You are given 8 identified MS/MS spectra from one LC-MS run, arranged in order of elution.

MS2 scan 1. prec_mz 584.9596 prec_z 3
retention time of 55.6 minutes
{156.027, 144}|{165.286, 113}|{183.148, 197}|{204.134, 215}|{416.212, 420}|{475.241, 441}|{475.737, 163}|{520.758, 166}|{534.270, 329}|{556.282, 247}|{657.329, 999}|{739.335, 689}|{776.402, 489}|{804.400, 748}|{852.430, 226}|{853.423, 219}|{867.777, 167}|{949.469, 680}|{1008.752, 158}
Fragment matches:
y2: 204.134
y4: 416.212
y7: 739.335
y8: 852.430
y9: 949.469
y9++: 475.241
b5: 556.282
b6: 657.329
b7: 804.400
a7: 776.402
Putative peptide: RVNGETFPIDAHPN(deam)GK (85%) / something else (15%)

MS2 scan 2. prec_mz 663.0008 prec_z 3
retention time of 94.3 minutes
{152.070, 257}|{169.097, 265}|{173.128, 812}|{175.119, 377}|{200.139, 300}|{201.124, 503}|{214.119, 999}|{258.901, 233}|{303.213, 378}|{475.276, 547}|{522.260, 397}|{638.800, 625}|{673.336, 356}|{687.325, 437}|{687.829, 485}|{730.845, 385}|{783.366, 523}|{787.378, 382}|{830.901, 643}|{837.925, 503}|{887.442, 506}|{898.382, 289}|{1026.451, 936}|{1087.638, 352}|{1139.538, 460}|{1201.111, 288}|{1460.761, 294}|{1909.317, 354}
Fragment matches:
y1: 175.119
y6: 783.366
y7: 898.382
y9: 1026.451
y10: 1139.538
y11++: 638.800
y12++: 687.325
y13++: 730.845
y14++: 787.378
y15++: 830.901
y16++: 887.442
b2: 214.119
int IS-CO: 173.128
int IS: 201.124
y12++ 13C: 687.829
Putative peptide: VNISLSPHIGAN(deam)TYESQR (98%)

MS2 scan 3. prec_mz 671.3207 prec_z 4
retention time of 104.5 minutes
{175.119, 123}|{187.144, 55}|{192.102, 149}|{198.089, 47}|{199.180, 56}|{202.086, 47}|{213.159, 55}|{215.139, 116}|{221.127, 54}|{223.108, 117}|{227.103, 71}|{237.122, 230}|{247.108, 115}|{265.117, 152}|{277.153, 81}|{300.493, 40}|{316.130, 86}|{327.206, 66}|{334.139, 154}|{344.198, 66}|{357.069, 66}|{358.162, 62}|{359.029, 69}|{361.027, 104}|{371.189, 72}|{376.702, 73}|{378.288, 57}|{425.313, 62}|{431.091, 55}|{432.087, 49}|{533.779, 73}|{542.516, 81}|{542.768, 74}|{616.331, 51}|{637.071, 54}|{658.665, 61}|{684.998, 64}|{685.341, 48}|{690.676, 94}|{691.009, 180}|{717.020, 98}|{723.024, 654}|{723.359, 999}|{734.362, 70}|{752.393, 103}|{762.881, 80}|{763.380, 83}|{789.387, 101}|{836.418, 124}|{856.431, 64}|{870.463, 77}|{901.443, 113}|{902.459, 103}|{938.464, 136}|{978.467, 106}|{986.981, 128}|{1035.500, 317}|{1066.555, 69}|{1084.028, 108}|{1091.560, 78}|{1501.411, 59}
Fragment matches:
y1: 175.119
y7: 938.464
y8: 1066.555
y8++: 533.779
y12++: 762.881
y13++: 836.418
y16++: 986.981
y17++: 1035.500
y17+++: 690.676
y18++: 1084.028
y18+++: 723.024
b2: 265.117
y16-NH3++: 978.467
b2-H2O: 247.108
b3-H2O: 334.139
a2: 237.122
int EEV: 358.162
y17+++ 13C: 691.009
y18+++ 13C: 723.359
y12++ 13C: 763.380
Putative peptide: YTSYPPATEFTEEVKEDEYVKR with an M+1 precursor (90%)

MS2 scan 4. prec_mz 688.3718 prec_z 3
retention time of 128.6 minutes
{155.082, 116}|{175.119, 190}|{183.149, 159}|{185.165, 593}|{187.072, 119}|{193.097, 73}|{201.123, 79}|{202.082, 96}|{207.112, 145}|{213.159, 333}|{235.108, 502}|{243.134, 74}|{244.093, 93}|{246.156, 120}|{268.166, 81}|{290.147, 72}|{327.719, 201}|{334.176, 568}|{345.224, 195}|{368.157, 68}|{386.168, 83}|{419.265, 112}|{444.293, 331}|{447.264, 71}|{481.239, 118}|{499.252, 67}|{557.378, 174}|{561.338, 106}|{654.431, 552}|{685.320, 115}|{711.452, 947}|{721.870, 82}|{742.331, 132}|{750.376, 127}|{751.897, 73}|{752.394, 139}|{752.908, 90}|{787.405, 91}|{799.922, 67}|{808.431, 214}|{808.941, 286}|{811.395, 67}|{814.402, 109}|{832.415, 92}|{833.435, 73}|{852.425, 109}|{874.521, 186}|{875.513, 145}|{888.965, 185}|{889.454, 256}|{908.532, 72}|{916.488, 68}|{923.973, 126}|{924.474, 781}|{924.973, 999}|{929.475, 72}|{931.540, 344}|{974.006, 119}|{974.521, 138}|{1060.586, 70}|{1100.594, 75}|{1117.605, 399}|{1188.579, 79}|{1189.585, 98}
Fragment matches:
y1: 175.119
y2: 246.156
y3: 345.224
y4: 444.293
y5: 557.378
y6: 654.431
y6++: 327.719
y7: 711.452
y8: 874.521
y9: 931.540
y10: 1060.586
y11: 1117.605
y17++: 808.431
b2: 235.108
b3: 334.176
b4: 447.264
b9: 832.415
b13: 1188.579
y17-NH3++: 799.922
b9-H2O: 814.402
a2: 207.112
a4: 419.265
int GP: 155.082
int VL-CO: 185.165
int GE: 187.072
int SI: 201.123
int SGG: 202.082
int VL: 213.159
int GEG: 244.093
int GPI: 268.166
int PSGGS: 386.168
int PSGGSI: 499.252
b13 13C: 1189.585
Putative peptide: YAVLPSGGSIGEGYGPIVVAR with an M+1 precursor (99%)

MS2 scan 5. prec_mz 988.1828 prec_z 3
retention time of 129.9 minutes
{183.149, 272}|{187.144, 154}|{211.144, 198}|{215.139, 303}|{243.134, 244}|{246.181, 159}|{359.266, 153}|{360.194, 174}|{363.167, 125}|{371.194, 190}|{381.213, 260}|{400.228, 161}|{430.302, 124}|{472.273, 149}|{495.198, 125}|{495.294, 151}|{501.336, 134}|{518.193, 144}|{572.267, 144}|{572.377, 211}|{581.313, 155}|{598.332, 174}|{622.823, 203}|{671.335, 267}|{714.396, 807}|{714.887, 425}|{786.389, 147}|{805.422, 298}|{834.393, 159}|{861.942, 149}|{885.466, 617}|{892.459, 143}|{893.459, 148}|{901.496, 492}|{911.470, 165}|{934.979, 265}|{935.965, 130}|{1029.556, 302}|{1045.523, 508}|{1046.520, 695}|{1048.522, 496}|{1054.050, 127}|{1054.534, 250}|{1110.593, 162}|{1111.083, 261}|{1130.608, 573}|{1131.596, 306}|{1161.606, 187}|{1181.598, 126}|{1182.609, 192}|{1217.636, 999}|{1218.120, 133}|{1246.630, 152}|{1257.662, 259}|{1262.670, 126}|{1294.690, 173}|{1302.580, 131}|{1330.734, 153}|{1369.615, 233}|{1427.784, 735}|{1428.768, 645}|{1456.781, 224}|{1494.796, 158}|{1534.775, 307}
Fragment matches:
y2: 246.181
y3: 359.266
y4: 430.302
y5: 501.336
y6: 572.377
y9: 901.496
y10: 1029.556
y11: 1130.608
y12: 1217.636
y13: 1330.734
y14: 1427.784
y14++: 714.396
b2: 215.139
b4: 472.273
b8: 786.389
b9: 885.466
b10: 1048.522
b11: 1161.606
b11++: 581.313
b12: 1262.670
b15: 1534.775
y18-NH3++: 892.459
b12-H2O++: 622.823
a2: 187.144
int PL-CO: 183.149
int PL: 211.144
Putative peptide: TLKEGGAEVYLTASNPLSTQDDVAAALVK with an M+1 precursor (90%) / TLKEGGAEVYLTASN(deam)PLSTQDDVAAALVK (5%)
A deamidated peptide is hard to tell from a heavier isotope of the unmodified one.

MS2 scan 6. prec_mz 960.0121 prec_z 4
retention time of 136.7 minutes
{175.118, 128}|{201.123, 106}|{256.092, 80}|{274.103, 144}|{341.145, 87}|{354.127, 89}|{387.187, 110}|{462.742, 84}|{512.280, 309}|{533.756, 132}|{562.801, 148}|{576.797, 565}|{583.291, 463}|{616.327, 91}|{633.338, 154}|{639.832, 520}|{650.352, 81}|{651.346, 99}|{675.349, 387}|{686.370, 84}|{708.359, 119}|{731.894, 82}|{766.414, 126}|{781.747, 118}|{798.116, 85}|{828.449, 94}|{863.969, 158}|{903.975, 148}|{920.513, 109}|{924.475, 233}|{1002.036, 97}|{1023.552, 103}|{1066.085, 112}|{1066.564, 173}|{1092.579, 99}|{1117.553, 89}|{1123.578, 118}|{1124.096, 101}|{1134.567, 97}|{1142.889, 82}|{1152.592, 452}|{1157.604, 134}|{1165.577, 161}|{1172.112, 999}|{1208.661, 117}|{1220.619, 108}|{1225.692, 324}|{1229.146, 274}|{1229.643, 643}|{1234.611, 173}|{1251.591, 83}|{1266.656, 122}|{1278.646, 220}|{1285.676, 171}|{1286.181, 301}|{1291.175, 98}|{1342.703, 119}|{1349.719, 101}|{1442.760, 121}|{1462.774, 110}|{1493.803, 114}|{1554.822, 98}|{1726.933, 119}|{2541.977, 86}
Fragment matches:
y1: 175.118
y10: 1225.692
y14++: 828.449
y15: 1726.933
y15++: 863.969
y16++: 920.513
y17++: 1002.036
y18++: 1066.085
y19++: 1123.578
y20++: 1172.112
y20+++: 781.747
y21++: 1229.146
y22++: 1285.676
b3: 274.103
b4: 387.187
b6: 616.327
b9: 924.475
b9++: 462.742
b10: 1023.552
b10++: 512.280
b11: 1152.592
b11++: 576.797
b12++: 633.338
y10-NH3: 1208.661
y21-NH3++: 1220.619
b3-H2O: 256.092
b11-H2O: 1134.567
int PDQ: 341.145
int PPNVEI: 650.352
y21++ 13C: 1229.643
y22++ 13C: 1286.181
Putative peptide: ASDIKTPPNVEILNPDQYIATITDPNKELNIEIR with an M+2 precursor (95%)

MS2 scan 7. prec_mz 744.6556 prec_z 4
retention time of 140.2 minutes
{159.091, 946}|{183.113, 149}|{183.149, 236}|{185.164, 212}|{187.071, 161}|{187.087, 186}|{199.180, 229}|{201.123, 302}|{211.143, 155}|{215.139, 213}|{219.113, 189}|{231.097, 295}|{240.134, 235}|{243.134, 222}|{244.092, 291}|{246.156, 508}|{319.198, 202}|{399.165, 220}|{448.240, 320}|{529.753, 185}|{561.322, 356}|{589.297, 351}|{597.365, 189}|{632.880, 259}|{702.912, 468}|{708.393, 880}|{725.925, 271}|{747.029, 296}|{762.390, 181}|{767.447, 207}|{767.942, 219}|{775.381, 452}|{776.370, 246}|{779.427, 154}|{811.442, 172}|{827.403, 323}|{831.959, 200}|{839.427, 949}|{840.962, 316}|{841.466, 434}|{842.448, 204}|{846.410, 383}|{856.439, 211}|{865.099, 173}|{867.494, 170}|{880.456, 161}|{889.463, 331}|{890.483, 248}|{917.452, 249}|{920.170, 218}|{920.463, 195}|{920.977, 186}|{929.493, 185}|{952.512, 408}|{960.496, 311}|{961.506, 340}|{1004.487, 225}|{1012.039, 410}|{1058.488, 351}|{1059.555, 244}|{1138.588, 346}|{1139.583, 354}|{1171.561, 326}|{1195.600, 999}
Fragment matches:
y3: 319.198
y4: 448.240
y5: 561.322
y6: 708.393
y7: 839.427
y8: 952.512
y10: 1138.588
y11: 1195.600
b12++: 597.365
b13++: 632.880
b14++: 725.925
b16++: 840.962
b20++: 1012.039
y11-H2O++: 589.297
b2-H2O: 240.134
b15-H2O++: 767.447
b15-NH3++: 767.942
b16-H2O++: 831.959
int PL-CO: 183.149
int GE: 187.071
int PL: 211.143
int EI-CO: 215.139
int TE: 231.097
int EI: 243.134
int GGE: 244.092
imm. W: 159.091
b16++ 13C: 841.466
y10 13C: 1139.583
Putative peptide: EKKPLVGVATGLAWTEVGGEIMFIEATK with an M+1 precursor (90%)

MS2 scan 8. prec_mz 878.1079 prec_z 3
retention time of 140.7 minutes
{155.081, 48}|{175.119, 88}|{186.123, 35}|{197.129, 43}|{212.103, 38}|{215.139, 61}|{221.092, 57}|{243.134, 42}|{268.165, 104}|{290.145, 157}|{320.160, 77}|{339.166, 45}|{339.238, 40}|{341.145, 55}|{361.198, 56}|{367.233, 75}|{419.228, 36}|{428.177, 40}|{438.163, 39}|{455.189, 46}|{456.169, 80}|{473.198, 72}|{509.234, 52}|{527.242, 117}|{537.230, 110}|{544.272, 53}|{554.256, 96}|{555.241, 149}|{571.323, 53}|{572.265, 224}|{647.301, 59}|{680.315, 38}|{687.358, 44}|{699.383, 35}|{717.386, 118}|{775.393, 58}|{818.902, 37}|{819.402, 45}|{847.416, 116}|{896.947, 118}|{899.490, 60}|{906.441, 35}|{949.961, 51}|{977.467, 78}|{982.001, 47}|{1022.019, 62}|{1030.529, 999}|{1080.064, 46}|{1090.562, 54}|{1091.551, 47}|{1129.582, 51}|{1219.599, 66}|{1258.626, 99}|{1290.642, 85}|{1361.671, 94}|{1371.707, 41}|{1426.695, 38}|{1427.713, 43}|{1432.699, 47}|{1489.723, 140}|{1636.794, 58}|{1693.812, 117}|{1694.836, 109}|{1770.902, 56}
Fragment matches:
y1: 175.119
y2: 290.145
y5: 647.301
y6: 775.393
y7: 906.441
y8: 977.467
y9: 1090.562
y10: 1219.599
y11: 1290.642
y12: 1361.671
y13: 1432.699
y14: 1489.723
y15: 1636.794
y15++: 818.902
y16: 1693.812
y16++: 847.416
y17++: 896.947
y19++: 982.001
y20++: 1030.529
y21++: 1080.064
b5: 473.198
b6: 572.265
y20-NH3++: 1022.019
b3-H2O: 212.103
b4-H2O: 341.145
b5-H2O: 455.189
b5-NH3: 456.169
b6-H2O: 554.256
b6-NH3: 555.241
a6: 544.272
int PG: 155.081
int VP: 197.129
int EL-CO: 215.139
int EL: 243.134
int PGI: 268.165
int VPGI: 367.233
int PGIVGF: 571.323
y15++ 13C: 819.402
Putative peptide: AGTENVPGIVGFGAAAELAMKELDDR with an M+1 precursor (99%)

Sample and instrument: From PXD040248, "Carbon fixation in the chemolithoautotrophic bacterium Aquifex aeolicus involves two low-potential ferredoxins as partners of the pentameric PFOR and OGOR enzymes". This one is from Aquifex aeolicus. The sample: strain: VF5; material: cells; medium: SME mineral medium with H2/CO2 and thiosulfate; time: late exponential phase; extract: soluble fraction. Proteins were cut into peptides with trypsin. Instrument = Q Exactive; fragmentation = HCD.